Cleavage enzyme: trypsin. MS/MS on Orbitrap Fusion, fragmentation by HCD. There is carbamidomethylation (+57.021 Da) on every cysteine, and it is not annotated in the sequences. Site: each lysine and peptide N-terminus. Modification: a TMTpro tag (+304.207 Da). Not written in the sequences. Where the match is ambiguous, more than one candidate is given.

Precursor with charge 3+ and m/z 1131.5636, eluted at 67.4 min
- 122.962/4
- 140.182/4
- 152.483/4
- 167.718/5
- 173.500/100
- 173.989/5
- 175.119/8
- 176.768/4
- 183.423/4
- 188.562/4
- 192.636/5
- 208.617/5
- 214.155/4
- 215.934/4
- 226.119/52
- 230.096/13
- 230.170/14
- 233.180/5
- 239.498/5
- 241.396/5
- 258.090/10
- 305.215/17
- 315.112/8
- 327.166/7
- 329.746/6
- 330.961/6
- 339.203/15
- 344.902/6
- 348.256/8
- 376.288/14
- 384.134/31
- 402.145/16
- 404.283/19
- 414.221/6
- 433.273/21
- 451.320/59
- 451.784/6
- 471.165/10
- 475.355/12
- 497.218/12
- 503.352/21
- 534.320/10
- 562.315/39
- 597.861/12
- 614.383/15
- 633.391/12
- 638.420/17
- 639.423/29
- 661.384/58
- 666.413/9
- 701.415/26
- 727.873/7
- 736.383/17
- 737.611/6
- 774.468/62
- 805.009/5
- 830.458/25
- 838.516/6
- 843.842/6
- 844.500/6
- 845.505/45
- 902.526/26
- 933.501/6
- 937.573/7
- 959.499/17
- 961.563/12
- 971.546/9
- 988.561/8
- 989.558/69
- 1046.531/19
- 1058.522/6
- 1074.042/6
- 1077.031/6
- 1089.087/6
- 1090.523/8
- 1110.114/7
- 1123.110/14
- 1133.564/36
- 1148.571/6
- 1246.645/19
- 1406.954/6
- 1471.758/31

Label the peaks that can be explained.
{"y(1) +K": 451.320, "y(2) +Y": 614.383, "y(3) +S": 701.415, "y(4) +E": 830.458, "y(5) +E": 959.499, "y(6) +S": 1046.531, "y(7) +S": 1133.564, "y(10) +PQI": 1471.758, "y(10)^2": 736.383, "b(1) +Q": 433.273, "b(2) +E": 562.315, "b(3) +V": 661.384, "b(4) +I": 774.468, "b(5) +A": 845.505, "b(6) +G": 902.526, "b(7) +S": 989.558, "b(9) +PC": 1246.645, "y(10)-NH3^2": 727.873, "b(7)-H2O": 971.546, "a(2)": 534.320, "a(3)": 633.391, "a(7)": 961.563, "int. PQ": 226.119, "int. PC-CO": 230.096, "int. PC": 258.090, "int. PCG": 315.112, "int. TPQ": 327.166, "int. PQI": 339.203, "int. GSPC": 402.145, "whole tag": 305.215}

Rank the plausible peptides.
1. QEVIAGSPCGSLMEGTPQISSEESYK, probability 99%

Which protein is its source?
Ankyrin 2 (Ank2, F1M5N3), residues 2172 to 2197; number of other genes with the same peptide: 1.

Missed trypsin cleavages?
None present.

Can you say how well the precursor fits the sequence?
By calculation the m/z is 1131.5664, which means an error of -2.4 ppm.

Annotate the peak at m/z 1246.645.
Peak at m/z 1246.645, assigned b(9): the first 9 residues (QEVIAGSPC), charge 1+.